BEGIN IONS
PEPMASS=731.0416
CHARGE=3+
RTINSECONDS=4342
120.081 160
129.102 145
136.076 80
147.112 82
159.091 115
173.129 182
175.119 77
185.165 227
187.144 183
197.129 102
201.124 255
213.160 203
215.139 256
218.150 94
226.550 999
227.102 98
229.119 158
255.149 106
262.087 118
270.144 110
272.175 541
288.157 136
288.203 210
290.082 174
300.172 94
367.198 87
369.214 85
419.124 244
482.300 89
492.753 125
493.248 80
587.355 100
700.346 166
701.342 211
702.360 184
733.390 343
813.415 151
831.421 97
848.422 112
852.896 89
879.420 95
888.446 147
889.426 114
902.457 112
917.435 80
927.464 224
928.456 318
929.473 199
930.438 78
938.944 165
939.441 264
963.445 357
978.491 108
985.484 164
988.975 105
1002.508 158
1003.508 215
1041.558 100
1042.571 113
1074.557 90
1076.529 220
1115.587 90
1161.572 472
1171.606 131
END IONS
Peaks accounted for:
- imm. F, 120.081
- y_1-H2O+, 129.102
- y_1+, 147.112
- a_2+, 201.124
- y_2+, 218.150
- b_2+, 229.119
- y_7++, 367.198
- b_9-H2O++, 492.753
- b_9-NH3++, 493.248
- y_7+, 733.390
- y_8+, 848.422
- y_9+, 963.445
- b_18-H2O++, 978.491
- b_9-NH3+, 985.484
- b_9+, 1002.508
- y_10+, 1076.529
- b_10+, 1115.587
- y_11-H2O+, 1171.606
Leading candidate: VETKTELSNLLDDPEFAAAK (0.90)
PTMs: none | Elemental formula: C96H155N23O35 | Monoisotopic mass: 2190.1056 Da | Precursor error: -1.2 ppm | Bond coverage: 8 of 19 | Order taken from the database: V1-E2, T3-N9, P14-A18

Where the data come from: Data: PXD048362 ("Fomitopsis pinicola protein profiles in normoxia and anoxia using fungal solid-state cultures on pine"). Sample species: Fomitopsis pinicola. Protease used: trypsin. MS instrument: Orbitrap Exploris 480.